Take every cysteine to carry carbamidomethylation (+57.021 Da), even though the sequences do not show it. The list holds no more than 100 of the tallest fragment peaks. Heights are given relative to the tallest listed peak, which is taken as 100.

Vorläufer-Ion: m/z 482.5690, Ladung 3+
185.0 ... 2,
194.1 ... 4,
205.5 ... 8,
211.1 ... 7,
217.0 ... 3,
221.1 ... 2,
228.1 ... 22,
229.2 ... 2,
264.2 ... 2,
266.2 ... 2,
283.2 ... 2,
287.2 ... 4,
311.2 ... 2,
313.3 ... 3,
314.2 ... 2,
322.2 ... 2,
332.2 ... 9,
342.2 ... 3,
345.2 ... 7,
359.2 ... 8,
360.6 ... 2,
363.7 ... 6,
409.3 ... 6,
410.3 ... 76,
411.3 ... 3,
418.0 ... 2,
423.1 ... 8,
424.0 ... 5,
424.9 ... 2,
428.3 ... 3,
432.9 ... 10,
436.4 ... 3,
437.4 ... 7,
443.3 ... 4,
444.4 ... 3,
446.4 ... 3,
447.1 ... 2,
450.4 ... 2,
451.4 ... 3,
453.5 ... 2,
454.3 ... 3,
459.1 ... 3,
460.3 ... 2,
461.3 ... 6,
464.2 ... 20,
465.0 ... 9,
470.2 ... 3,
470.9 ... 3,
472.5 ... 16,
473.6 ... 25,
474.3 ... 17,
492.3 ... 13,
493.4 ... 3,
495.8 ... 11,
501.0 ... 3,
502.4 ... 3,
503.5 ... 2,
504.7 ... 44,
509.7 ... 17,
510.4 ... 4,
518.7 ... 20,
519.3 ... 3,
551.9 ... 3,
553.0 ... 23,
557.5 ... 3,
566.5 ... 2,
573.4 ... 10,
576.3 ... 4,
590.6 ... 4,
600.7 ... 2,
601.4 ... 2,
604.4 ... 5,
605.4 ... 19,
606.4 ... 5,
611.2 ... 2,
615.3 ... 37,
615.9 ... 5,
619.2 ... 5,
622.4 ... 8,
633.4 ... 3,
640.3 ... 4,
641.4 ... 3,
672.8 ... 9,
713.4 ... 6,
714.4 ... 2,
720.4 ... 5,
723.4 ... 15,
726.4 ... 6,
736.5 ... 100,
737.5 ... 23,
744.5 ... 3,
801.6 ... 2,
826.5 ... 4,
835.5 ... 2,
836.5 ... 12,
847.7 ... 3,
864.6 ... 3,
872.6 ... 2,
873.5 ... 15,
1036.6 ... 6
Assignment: TDDR(+10.01)IDFYPQR(+10.01) - 0.99
PTMs: a heavy SILAC label on R4 and a heavy SILAC label on R11 | Calculated monoisotopic mass: 1444.6850 Da | Backbone bonds with an ion: 8 of 10 | Protein: Valine--tRNA ligase (valS, A6QHJ8) | Species: Staphylococcus aureus | Stretches of unproven order: R4-I5, Q10-R11
Labelled peaks:
b2	217.0
y2	313.3
b3	332.2
y3	410.3
y3 isotope	411.3
b8^2	518.7
y4	573.4
b5	611.2
y9^2	615.3
y10^2	672.8
y5	720.4
b6	726.4
y6	835.5
b7	873.5
b8	1036.6

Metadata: The specimen is from Staphylococcus aureus subsp. aureus str. Newman. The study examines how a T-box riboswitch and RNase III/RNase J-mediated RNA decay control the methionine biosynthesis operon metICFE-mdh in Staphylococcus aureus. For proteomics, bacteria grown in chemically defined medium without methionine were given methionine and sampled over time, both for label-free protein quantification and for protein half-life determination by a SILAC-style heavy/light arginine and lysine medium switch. Proteolytic enzyme: trypsin. Ion dissociation was performed by CID. Fragments were measured at unit resolution, so match them within 0.5 m/z.